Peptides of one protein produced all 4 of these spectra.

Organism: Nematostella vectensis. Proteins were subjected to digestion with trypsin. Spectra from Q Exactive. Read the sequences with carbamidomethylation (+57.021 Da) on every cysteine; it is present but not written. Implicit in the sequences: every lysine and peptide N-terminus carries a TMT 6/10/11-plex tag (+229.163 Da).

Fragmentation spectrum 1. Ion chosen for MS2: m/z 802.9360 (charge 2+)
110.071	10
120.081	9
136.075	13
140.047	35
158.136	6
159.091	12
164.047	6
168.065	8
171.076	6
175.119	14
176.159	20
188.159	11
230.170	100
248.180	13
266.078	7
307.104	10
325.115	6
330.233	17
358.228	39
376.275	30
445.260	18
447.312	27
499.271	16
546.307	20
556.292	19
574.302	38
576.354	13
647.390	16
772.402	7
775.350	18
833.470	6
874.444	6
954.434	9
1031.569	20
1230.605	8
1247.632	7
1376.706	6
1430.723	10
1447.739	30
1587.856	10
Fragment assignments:
159.091 imm W
230.170 whole tag
330.233 a1
358.228 b1
376.275 y1
445.260 b2
447.312 y2
546.307 a3
556.292 b3-H2O
574.302 b3
576.354 y3
647.390 y4
772.402 b5
833.470 y5
1031.569 y7
Leading candidate: QSEPTWAEAK (confidence 0.99)

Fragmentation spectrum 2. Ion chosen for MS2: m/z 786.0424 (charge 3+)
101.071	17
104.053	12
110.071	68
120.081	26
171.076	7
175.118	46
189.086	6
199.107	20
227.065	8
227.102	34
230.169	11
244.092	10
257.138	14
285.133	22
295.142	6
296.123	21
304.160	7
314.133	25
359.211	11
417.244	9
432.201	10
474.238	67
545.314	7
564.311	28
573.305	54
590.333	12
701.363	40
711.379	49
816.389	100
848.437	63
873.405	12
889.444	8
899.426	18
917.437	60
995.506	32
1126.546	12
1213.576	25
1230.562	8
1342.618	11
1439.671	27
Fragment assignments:
101.071 imm Q
104.053 imm M
110.071 imm H
120.081 imm F
175.118 y1
199.107 internal-TP
227.102 internal-PE
230.169 whole tag
244.092 internal-QD
257.138 internal-FH-CO
285.133 internal-FH
295.142 internal-FF
296.123 internal-DTP-H2O
304.160 y2
314.133 internal-DTP
359.211 b1
417.244 y3
432.201 internal-FHF
474.238 b2
545.314 a3
564.311 y4
573.305 b3
701.363 b4
711.379 y5
816.389 b5
848.437 y6
889.444 a6
899.426 b6-H2O
917.437 b6
995.506 y7
1126.546 y8
1213.576 y9
1230.562 b9
1342.618 y10
1439.671 y11
Leading candidate: EDVQDTPESMFHFFIER (confidence 0.99)

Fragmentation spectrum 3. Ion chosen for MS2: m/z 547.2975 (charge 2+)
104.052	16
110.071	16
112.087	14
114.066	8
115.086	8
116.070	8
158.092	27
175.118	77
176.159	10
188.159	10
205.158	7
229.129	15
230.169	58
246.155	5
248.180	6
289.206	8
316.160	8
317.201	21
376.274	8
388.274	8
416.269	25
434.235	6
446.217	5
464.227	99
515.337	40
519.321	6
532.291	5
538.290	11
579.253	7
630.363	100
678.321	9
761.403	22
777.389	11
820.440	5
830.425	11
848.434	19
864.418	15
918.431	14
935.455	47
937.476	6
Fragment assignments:
104.052 imm M
112.087 imm R-NH3
158.092 y1-NH3
175.118 y1
229.129 y2-NH3
230.169 whole tag
246.155 y2
289.206 a1
316.160 y3-NH3
317.201 b1
388.274 a2
416.269 b2
446.217 y4-H2O
464.227 y4
515.337 b3
538.290 p-H2O 2+
579.253 y5
630.363 b4
678.321 y6
761.403 b5
777.389 y7
820.440 a6
830.425 b6-H2O
848.434 b6
Leading candidate: SVVDMSAR (confidence 0.99)

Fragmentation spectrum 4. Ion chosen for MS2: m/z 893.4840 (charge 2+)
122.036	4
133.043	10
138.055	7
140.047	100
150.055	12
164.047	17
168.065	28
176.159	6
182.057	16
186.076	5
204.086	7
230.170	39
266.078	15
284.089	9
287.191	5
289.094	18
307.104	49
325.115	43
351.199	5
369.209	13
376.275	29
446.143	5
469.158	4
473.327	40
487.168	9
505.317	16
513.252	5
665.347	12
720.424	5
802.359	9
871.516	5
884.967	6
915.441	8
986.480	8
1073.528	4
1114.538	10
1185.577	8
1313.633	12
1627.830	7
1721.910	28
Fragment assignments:
133.043 imm C(cam)
230.170 whole tag
287.191 b1
376.275 y1
473.327 y2
802.359 b5
871.516 y6
884.967 p-NH3 2+
915.441 b6
986.480 b7
1114.538 b8
1185.577 b9
1313.633 b10
Leading candidate: GPCEELAQAQPK (confidence 0.99)

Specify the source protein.
Dynein axonemal heavy chain 2 (NEMVEDRAFT_v1g173194, A7SQG6).